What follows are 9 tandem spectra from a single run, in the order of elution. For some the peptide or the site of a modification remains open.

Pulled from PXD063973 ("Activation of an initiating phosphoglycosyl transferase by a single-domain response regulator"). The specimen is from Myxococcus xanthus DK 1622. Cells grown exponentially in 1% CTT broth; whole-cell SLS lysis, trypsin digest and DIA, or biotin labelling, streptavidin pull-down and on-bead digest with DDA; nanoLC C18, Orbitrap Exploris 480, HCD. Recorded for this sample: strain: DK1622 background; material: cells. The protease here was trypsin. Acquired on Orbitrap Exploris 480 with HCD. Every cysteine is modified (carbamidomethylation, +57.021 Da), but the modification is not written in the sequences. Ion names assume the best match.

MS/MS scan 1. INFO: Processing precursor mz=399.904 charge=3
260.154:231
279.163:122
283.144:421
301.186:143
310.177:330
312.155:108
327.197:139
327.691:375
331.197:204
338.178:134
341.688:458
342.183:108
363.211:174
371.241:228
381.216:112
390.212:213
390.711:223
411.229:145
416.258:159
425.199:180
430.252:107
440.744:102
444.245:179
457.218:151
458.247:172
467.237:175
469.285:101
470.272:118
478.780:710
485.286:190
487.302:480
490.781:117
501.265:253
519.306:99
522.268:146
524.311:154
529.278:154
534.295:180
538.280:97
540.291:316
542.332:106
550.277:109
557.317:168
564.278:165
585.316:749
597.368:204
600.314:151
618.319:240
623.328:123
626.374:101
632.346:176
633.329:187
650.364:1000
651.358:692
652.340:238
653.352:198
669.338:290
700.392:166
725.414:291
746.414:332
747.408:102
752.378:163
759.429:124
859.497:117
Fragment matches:
| m/z | ion |
|---|---|
| 618.319 | y5 |
| 746.414 | y6 +K |
| 859.497 | y7 +L |
| 430.252 | y7 2+ |
| 478.780 | y8 2+ +P |
| 600.314 | y5-H2O |
| 534.295 | y9-NH3 2+ |
Assignment: LQPLKQDTVR 0.90
Calculated monoisotopic mass: 1196.6877 Da

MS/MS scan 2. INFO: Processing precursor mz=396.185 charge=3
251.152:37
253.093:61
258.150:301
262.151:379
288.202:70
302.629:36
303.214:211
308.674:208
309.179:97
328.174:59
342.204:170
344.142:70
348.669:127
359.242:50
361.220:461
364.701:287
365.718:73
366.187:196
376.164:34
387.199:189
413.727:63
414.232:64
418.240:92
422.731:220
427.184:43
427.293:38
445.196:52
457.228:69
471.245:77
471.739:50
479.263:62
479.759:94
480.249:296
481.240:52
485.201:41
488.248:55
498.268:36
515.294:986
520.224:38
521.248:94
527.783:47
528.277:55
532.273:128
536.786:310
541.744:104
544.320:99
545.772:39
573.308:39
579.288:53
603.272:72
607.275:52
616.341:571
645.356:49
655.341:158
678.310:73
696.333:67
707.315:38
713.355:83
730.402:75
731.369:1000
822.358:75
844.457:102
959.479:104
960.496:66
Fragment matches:
| m/z | ion |
|---|---|
| 262.151 | y2 +SR |
| 361.220 | y3 +V |
| 521.248 | y4 +C |
| 822.358 | y6 +DW |
Assignment: NIHDWCVSR 0.90
Calculated monoisotopic mass: 1185.5349 Da
Another precursor seems to contribute: IIDINTPDRK, 3+, precursor 395.56. Ions: y2 303.214, b3 342.204, y3 418.240, y4 515.294, y5 616.341

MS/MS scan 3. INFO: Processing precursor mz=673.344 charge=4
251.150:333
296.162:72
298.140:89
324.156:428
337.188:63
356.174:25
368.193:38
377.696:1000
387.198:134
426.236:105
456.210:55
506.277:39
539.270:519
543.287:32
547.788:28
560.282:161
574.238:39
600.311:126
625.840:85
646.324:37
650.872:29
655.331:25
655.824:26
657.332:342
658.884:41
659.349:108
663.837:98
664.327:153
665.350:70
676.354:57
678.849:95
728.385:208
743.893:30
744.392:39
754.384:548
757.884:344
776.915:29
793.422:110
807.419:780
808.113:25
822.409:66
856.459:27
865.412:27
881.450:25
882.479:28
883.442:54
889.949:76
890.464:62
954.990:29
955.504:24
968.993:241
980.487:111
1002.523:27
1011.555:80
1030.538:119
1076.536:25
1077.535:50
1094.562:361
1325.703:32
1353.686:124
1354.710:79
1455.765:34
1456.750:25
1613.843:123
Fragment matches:
| m/z | ion |
|---|---|
| 387.198 | y3 +PDR |
| 543.287 | y5 +GV |
| 600.311 | y6 +G |
| 657.332 | y7 +G |
| 754.384 | y8 +P |
| 377.696 | y8 2+ |
| 980.487 | y10 +PE |
| 1077.535 | y11 +P |
| 539.270 | y11 2+ |
| 456.210 | b5 |
| 676.354 | b14 2+ |
| 757.884 | b15 2+ +Y |
| 1613.843 | b16 +V |
| 807.419 | b16 2+ |
| 968.993 | b19 2+ +PPE |
| 865.412 | y9-H2O |
| 664.327 | b7-NH3 |
| 298.140 | internal-APE |
| 324.156 | internal-PPE |
| 368.193 | internal-PGGGV |
| 426.236 | internal-PEAK |
Assignment: SAPEAKPSSARPTAYVPPEPGGGVPDR 0.90
Calculated monoisotopic mass: 2689.3460 Da

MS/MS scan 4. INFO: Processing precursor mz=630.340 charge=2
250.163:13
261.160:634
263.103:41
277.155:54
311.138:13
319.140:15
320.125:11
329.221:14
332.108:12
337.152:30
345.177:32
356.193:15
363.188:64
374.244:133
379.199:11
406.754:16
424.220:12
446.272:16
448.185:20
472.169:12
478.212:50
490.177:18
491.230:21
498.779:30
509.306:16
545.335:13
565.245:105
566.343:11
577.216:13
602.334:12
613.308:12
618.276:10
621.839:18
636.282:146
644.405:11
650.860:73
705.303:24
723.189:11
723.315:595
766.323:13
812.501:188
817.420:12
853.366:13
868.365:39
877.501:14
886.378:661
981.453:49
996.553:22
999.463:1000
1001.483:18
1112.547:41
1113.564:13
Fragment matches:
| m/z | ion |
|---|---|
| 446.272 | y4 |
| 644.405 | y6 +VV |
| 812.501 | y8 +PA |
| 406.754 | y8 2+ |
| 263.103 | b2 +FD |
| 320.125 | b3 +G |
| 448.185 | b4 +Q |
Assignment: FDGQPAVVSIAR 0.90
Calculated monoisotopic mass: 1258.6670 Da
Another precursor seems to contribute: FILYSASDESK, 2+, precursor 630.31. Ions: b2 261.160, y3 363.188, b3 374.244, y4 478.212, y5 565.245, y6 636.282, y7 723.315, y8 886.378, y9 999.463, y10 1112.547

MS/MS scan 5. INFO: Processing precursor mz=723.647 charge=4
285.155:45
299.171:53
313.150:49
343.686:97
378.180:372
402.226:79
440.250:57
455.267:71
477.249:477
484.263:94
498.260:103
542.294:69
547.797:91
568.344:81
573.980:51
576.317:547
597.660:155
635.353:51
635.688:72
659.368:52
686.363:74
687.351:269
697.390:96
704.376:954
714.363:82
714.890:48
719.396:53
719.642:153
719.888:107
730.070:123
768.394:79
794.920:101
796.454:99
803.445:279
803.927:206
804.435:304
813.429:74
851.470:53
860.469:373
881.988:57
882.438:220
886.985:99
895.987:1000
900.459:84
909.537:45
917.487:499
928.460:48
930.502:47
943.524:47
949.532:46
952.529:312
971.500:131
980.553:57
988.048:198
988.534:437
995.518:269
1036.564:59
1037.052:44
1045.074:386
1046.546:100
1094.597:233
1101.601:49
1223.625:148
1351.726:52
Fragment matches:
| m/z | ion |
|---|---|
| 378.180 | y3 +CAK |
| 477.249 | y4 +V |
| 576.317 | y5 +V |
| 704.376 | y6 +Q |
| 803.445 | y7 +V |
| 402.226 | y7 2+ |
| 917.487 | y8 +N |
| 988.534 | y9 +A |
| 1101.601 | y10 +L |
| 542.294 | b5 |
| 768.394 | b7 +PE |
| 882.438 | b9 +GG |
| 995.518 | b10 +I |
| 498.260 | b10 2+ |
| 547.797 | b11 2+ +V |
| 1223.625 | b12 +E |
| 1351.726 | b13 +K |
| 803.927 | b16 2+ +PGT |
| 860.469 | b17 2+ +I |
| 573.980 | b17 3+ |
| 895.987 | b18 2+ +A |
| 597.660 | b18 3+ |
| 952.529 | b19 2+ +L |
| 635.353 | b19 3+ |
| 988.048 | b20 2+ +A |
| 1045.074 | b21 2+ +N |
| 730.070 | b22 3+ +V |
| 687.351 | y6-NH3 |
| 900.459 | y8-NH3 |
| 971.500 | y9-NH3 |
| 794.920 | b16-H2O 2+ |
| 851.470 | b17-H2O 2+ |
| 886.985 | b18-H2O 2+ |
| 943.524 | b19-H2O 2+ |
| 1036.564 | b21-NH3 2+ |
| 719.396 | precursor-NH3 4+ |
| 285.155 | internal-ANV |
| 299.171 | internal-LAN |
| 313.150 | internal-PQS |
| 440.250 | internal-PGTIA |
| 635.688 | b19 3+ iso1 |
| 719.642 | precursor-NH3 4+ iso1 |
| 719.888 | precursor-NH3 4+ iso2 |
| 804.435 | b16 2+ iso1 |
Assignment: KTPQSPEGGIVEKPGTIALANVQVVCAK 0.99
Calculated monoisotopic mass: 2890.5586 Da

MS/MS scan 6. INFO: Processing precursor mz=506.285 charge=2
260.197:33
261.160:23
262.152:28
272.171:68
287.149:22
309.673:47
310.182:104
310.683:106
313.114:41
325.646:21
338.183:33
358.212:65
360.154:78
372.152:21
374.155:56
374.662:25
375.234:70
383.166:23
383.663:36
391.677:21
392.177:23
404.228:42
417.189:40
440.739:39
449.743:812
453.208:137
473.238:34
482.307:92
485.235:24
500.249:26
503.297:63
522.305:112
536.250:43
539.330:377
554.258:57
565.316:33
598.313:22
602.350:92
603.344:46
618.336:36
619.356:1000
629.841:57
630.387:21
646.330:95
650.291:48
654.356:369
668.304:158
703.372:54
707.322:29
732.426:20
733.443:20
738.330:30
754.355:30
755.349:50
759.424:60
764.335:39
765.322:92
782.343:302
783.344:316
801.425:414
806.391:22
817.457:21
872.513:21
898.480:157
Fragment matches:
| m/z | ion |
|---|---|
| 272.171 | y2 +PR |
| 482.307 | y4 +PL |
| 539.330 | y5 +G |
| 654.356 | y6 +D |
| 801.425 | y7 +F |
| 898.480 | y8 +P |
| 449.743 | y8 2+ |
| 358.212 | b3 +LPF |
| 473.238 | b4 +D |
| 522.305 | y5-NH3 |
| 440.739 | y8-H2O 2+ |
| 360.154 | internal-PFD |
Assignment: LPFDGPLPR 0.99
Calculated monoisotopic mass: 1010.5549 Da
Another precursor seems to contribute: HSLDTNNIPFLSR, 3+, precursor 505.26. Ions: y2 262.152, b3 338.183, y3 375.234, b4 453.208, b5 554.258, y5 619.356, b6 668.304, b7 782.343

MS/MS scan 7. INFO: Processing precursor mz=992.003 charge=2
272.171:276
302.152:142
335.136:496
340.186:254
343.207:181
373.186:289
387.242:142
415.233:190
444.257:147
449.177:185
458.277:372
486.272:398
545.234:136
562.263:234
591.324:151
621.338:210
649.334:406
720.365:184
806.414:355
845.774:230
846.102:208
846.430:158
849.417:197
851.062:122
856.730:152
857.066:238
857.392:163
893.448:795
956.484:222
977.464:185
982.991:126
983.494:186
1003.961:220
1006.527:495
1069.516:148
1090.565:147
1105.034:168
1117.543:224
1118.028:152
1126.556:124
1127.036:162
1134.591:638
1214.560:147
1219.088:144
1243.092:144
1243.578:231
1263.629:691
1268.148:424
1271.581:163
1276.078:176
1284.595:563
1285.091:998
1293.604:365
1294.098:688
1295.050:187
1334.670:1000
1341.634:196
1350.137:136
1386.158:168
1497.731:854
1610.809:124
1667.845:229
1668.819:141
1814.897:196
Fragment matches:
| m/z | ion |
|---|---|
| 272.171 | y2 +PR |
| 343.207 | y3 +A |
| 444.257 | y4 +T |
| 591.324 | y5 +F |
| 806.414 | y8 +GSA |
| 893.448 | y9 +S |
| 1006.527 | y10 +L |
| 1134.591 | y11 +Q |
| 1263.629 | y12 +E |
| 1334.670 | y13 +A |
| 1497.731 | y14 +Y |
| 1610.809 | y15 +L |
| 1667.845 | y16 +G |
| 1814.897 | y17 +F |
| 956.484 | y18 2+ +P |
| 373.186 | b4 |
| 486.272 | b5 +L |
| 649.334 | b6 +Y |
| 720.365 | b7 +A |
| 849.417 | b8 +E |
| 977.464 | b9 +Q |
| 1090.565 | b10 +L |
| 458.277 | a5 |
| 621.338 | a6 |
| 982.991 | precursor-H2O 2+ |
| 983.494 | precursor-NH3 2+ |
| 302.152 | internal-PFG |
| 415.233 | internal-PFGL |
Assignment: APFGLYAEQLSGSAFTAPR 0.99
Calculated monoisotopic mass: 1981.9898 Da

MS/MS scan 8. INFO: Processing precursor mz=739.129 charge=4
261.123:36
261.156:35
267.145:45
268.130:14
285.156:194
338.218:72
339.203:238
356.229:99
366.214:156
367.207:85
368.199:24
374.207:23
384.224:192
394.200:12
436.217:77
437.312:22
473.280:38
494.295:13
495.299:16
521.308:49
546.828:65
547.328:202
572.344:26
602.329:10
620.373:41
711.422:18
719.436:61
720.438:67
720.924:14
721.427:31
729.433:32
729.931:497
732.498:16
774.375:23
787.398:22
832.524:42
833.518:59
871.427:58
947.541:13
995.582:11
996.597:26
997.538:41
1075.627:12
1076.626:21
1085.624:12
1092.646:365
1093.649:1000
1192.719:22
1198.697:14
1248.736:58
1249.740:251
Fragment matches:
| m/z | ion |
|---|---|
| 473.280 | y5 |
| 602.329 | y6 +E |
| 774.375 | y8 +GD |
| 871.427 | y9 +P |
| 436.217 | y9 2+ |
Assignment: AVMTAAPLLTIGLAHCDLSFPGDEGLAGR 0.60
Another precursor seems to contribute: QVGVPYIVVFLNK, 2+, precursor 738.43. Ions: y2 261.156, b3 285.156, b4 384.224, y4 521.308, y5 620.373, y7 832.524, y9 1092.646, y11 1248.736

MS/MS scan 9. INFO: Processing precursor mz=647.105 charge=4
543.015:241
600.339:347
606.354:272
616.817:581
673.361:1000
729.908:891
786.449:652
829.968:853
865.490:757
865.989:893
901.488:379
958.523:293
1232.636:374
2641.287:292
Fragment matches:
| m/z | ion |
|---|---|
| 600.339 | y5 |
| 901.488 | y8 +AMV |
| 1232.636 | y11 +TTE |
| 616.817 | y11 2+ |
| 673.361 | y12 2+ +L |
| 729.908 | y13 2+ +L |
| 786.449 | y14 2+ +L |
| 829.968 | y15 2+ +S |
| 865.490 | y16 2+ +A |
| 958.523 | y18 2+ +SV |
| 865.989 | y16 2+ iso1 |
Assignment: TALQNAASVASLLLTTEAMVAERPK 0.90
Calculated monoisotopic mass: 2584.3894 Da